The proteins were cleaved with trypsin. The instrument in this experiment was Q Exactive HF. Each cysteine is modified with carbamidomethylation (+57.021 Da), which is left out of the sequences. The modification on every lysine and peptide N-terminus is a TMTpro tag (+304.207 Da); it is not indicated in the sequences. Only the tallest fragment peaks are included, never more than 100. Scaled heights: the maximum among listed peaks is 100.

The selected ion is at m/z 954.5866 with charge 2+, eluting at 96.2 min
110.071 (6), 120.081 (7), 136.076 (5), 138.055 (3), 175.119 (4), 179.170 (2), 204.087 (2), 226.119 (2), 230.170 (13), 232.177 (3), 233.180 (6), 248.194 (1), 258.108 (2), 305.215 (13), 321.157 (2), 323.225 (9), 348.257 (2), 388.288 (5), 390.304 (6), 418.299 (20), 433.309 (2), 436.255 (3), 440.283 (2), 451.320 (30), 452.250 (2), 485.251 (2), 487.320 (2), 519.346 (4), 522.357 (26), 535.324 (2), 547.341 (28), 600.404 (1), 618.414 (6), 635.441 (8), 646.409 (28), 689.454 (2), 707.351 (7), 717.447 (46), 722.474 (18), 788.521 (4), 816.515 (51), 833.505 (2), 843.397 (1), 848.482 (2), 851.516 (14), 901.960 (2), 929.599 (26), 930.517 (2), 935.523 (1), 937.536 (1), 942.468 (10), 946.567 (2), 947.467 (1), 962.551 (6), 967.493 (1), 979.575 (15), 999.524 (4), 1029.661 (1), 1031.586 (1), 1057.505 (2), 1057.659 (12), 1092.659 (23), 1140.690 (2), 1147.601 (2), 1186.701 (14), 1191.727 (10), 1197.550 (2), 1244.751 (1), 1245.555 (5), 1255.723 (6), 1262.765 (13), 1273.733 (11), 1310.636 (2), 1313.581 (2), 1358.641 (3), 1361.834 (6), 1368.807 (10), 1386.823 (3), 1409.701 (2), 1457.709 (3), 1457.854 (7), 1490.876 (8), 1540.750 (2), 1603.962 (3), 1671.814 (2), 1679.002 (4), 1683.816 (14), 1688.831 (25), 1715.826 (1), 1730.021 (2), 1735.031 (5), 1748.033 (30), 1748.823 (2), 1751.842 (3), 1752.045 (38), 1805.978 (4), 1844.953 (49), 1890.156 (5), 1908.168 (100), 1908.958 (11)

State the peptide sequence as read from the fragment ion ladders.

In neutral form, the 2+ precursor at m/z 954.5866 has a mass of 1907.159 Da.

Beginning at water plus a proton (19.018), read the y ions from the C-terminus:
y1 451.320: +432.302 = K(+304.21)
y2 522.357: +71.037 = A
y3 635.441: +113.084 = L/I
y4 722.474: +87.033 = S
y5 851.516: +129.042 = E
y6 979.575: +128.059 = Q
y7 1092.659: +113.084 = L/I
y8 1191.727: +99.068 = V
y9 1262.765: +71.038 = A
y10 1361.834: +99.069 = V
y11 1490.876: +129.042 = E
Last y -> MH+ (whole peptide): 417.29 = L/I with the terminal +304.21

From the N-terminus, the b series, with one proton (1.007) as its origin:
b1 418.299: +417.292 = L/I with the terminal +304.21
b2 547.341: +129.042 = E
b3 646.409: +99.068 = V
b4 717.447: +71.038 = A
b5 816.515: +99.068 = V
b6 929.599: +113.084 = L/I
b7 1057.659: +128.060 = Q
b8 1186.701: +129.042 = E
b9 1273.733: +87.032 = S
b10 1386.823: +113.090 = L/I
b11 1457.854: +71.031 = A
The last b ion falls 432.30 short of MH+ minus water, which corresponds to K(+304.21)

LEVAVLQESIAK is the matched peptide, and its calculated mass is 1907.159 Da. The mass differences alone cannot distinguish L from I.

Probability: 0.99
What each peak is:
int(QE)	258.108
cleaved tag	305.215
a1	390.304
b1	418.299
y1-H2O	433.309
y1	451.320
a2	519.346
y2	522.357
b2	547.341
a3	618.414
y3	635.441
b3	646.409
a4	689.454
b4	717.447
y4	722.474
a5	788.521
b5	816.515
y5-H2O	833.505
y5	851.516
b6	929.599
y6-NH3	962.551
y6	979.575
a7	1029.661
b7	1057.659
y7	1092.659
b8	1186.701
y8	1191.727
y9-H2O	1244.751
b9-H2O	1255.723
y9	1262.765
b9	1273.733
y10	1361.834
b10-H2O	1368.807
b10	1386.823
b11	1457.854
y11	1490.876
p	1908.168